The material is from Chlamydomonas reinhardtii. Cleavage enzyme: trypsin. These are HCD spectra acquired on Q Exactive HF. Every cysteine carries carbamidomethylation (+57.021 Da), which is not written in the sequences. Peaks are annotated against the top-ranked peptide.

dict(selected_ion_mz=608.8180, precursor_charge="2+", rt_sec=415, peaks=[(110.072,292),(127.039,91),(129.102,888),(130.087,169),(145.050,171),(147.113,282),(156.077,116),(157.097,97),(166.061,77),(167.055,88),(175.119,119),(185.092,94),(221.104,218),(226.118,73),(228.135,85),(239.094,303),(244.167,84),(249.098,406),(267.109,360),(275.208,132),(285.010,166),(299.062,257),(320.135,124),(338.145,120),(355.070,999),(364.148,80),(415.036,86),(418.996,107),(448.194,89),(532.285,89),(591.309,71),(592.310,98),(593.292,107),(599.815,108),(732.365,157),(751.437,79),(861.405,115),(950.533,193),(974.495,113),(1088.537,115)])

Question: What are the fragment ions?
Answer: {"y1 +K": 147.113, "y2 +K": 275.208, "y6": 751.437, "y8 +AQ": 950.533, "b2 +EH": 267.109, "b3 +A": 338.145, "y1-H2O": 129.102, "y1-NH3": 130.087, "b2-H2O": 249.098, "b3-H2O": 320.135, "b4-H2O": 448.194, "precursor-H2O++": 599.815, "int(FSE)": 364.148, "H immonium": 110.072}

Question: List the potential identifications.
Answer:
1) EHAQFSEIKK 90%

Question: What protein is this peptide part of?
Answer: Kinesin motor domain-containing protein (CHLRE_12g546100v5, A0A2K3D6I6), residues 623 to 632.